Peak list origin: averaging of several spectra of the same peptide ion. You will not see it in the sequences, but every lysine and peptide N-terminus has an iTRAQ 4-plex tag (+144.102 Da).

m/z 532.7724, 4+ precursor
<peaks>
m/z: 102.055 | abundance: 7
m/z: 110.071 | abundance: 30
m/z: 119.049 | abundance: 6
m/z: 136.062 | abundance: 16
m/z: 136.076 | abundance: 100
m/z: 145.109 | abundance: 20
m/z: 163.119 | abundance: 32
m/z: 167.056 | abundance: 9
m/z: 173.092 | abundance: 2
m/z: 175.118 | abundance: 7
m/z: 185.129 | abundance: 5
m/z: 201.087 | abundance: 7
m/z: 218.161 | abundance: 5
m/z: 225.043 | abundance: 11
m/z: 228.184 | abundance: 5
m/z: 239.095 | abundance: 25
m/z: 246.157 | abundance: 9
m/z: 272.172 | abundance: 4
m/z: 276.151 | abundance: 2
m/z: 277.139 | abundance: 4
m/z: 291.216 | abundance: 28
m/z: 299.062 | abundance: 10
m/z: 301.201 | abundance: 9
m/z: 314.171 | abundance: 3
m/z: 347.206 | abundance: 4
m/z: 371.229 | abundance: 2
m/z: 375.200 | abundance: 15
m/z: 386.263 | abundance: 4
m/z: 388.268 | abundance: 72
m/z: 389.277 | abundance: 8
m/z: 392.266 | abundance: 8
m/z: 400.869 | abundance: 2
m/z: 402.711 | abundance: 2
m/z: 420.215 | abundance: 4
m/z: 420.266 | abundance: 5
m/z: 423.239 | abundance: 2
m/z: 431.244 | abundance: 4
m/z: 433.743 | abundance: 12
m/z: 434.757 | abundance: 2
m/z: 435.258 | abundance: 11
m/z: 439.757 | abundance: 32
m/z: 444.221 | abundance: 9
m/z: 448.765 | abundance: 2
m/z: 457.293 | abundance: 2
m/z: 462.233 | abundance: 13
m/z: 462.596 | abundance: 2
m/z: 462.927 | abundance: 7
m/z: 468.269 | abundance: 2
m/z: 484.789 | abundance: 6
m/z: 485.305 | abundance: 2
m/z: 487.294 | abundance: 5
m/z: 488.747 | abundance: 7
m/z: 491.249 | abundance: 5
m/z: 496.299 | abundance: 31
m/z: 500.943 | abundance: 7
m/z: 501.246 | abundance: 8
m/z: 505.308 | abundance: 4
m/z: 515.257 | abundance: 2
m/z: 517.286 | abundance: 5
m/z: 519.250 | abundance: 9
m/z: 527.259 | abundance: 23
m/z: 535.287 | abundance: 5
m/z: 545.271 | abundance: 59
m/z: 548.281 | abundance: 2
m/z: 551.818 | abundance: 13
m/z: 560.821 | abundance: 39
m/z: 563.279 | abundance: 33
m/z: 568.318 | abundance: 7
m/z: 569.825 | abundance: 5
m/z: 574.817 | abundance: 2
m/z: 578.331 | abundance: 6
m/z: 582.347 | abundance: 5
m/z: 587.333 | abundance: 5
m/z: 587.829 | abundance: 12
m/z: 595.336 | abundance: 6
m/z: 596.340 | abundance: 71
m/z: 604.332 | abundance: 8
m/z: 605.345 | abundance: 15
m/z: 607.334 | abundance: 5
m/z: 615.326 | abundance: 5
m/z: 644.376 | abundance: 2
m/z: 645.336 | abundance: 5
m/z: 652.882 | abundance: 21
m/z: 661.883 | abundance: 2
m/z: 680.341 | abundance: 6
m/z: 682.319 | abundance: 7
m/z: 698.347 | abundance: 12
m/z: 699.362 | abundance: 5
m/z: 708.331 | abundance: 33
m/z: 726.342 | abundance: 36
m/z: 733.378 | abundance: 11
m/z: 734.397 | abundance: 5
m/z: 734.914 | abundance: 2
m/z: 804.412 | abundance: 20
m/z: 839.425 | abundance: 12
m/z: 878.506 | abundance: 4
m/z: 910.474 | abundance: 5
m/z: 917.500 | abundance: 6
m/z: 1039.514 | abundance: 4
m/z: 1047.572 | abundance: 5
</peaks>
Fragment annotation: 291.216 is y1, 388.268 is y2, 420.215 is y5 2+, 488.747 is y6 2+, 246.157 is b1, 375.200 is b2, 462.233 is b3, 563.279 is b4, 726.342 is b5, 839.425 is b6, 910.474 is b7, 1039.514 is b8, 645.336 is b10 2+, 457.293 is y3-H3PO4, 878.506 is y6-H3PO4, 439.757 is y6-H3PO4 2+, 496.299 is y7-H3PO4 2+, 560.821 is y8-H3PO4 2+, 596.340 is y9-H3PO4 2+, 652.882 is y10-H3PO4 2+, 444.221 is b3-H2O, 708.331 is b5-H2O, 218.161 is a1, 347.206 is a2, 535.287 is a4, 698.347 is a5, 173.092 is AE-CO internal, 185.129 is LA internal, 201.087 is AE internal, 314.171 is LAE internal, 102.055 is E immonium, 110.071 is H immonium, 136.076 is Y immonium, 145.109 is whole tag, 389.277 is y2 M+1, 699.362 is a5 M+1
Proposed sequence: TESTYLAEIHRQS[Phospho]PK
P(correct): 0.99
PTMs: phosphorylation on S13
Molecular formula: C84[13C]6H147N24[15N]2O31P
Explained intensity: 58%
Cleavages seen: 12 of 14
Protein: Protein Aster-B (Gramd1b, Q80TI0)
Organism: Mus musculus
Residues whose order the peaks leave open: R11-S13

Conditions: Taxonomy: Mus musculus. Fragmented by HCD.